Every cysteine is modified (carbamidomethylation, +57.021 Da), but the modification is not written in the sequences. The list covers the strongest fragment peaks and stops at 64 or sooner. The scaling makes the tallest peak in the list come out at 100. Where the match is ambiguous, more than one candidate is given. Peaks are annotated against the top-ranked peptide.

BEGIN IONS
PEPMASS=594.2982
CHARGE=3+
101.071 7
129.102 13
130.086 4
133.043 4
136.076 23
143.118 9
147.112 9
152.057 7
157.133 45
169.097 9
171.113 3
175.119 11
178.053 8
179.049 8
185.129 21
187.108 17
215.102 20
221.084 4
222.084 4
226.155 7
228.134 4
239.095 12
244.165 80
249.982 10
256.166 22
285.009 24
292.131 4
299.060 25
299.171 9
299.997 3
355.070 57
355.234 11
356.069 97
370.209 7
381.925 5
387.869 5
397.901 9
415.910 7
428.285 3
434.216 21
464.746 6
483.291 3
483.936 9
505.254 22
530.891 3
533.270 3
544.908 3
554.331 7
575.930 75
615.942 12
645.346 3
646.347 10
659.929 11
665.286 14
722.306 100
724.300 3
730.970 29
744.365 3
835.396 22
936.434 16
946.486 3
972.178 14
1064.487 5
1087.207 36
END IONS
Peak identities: 101.07 immonium Q; 133.04 immonium C(cam); 136.08 immonium Y; 157.13 a2; 175.12 y1; 185.13 b2; 256.17 b3; 299.17 AVQ internal; 355.23 b4; 370.21 AVQA internal; 434.22 y4; 483.29 b5; 505.25 y5; 554.33 b6; 665.29 y6; 722.31 y7; 835.40 y8; 936.43 y9; 946.49 b9; 1064.49 y10
Sequence: AIAVQAYQTLGCAGMAR (confidence 0.99)
Modifications: only the fixed ones | Mass error: -1.8 ppm | Intensity explained: 35% | Cleavages seen: 13 of 16 | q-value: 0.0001 | Taxon: Escherichia coli | Neutral mass: 1779.873 Da

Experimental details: The specimen is from Escherichia coli. Recorded for this sample: strain: chi1488 (minicell-producing); material: minicells (cell poles); extract: anti-GFP pull-down of MS2-GFP-bound RNA, on-bead tryptic digest. Proteolysis: trypsin. The spectra were recorded on Q Exactive Plus. Fragment m/z values are singly charged equivalents where a charge could be assigned, and as recorded otherwise.